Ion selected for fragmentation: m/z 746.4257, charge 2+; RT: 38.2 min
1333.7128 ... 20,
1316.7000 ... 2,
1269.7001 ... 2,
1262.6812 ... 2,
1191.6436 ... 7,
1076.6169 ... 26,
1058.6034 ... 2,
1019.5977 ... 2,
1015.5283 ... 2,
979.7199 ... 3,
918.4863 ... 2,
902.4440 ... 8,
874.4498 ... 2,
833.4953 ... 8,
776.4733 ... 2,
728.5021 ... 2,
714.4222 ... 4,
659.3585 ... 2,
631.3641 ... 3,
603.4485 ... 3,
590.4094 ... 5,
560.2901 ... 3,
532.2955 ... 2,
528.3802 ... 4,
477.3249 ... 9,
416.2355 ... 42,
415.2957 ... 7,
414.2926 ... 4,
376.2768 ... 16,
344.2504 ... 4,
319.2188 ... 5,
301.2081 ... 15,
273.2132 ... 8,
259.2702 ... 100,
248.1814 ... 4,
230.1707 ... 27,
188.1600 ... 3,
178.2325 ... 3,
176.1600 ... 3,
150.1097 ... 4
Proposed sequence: (+229.16)-AN(+0.98)GSVGGEITK(+229.16)
Match probability: 0.99
Other candidates: none in contention
Elemental formula: C58[13C]8H112N14[15N]2O22
Cleavages seen: 9 of 10
Precursor neutral mass: 1490.837 Da
Residues the ladder does not order: G7-E8
Peak annotations: 230.1707 = cleaved tag, 273.2132 = a1, 301.2081 = b1, 376.2768 = y1, 416.2355 = b2, 477.3249 = y2, 532.2955 = a4, 560.2901 = b4, 590.4094 = y3, 631.3641 = a5, 659.3585 = b5, 776.4733 = y5, 833.4953 = y6, 874.4498 = a8, 902.4440 = b8, 1015.5283 = b9, 1019.5977 = y8, 1058.6034 = y9-18, 1076.6169 = y9, 1191.6436 = y10

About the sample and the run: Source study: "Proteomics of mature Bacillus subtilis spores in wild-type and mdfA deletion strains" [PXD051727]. Organism: Bacillus subtilis PY79. The sample: strain: PY79; material: mature spores; extract: high pH reversed-phase peptide fraction; fraction: 6. Proteins were subjected to digestion with trypsin. Source instrument: Orbitrap Fusion.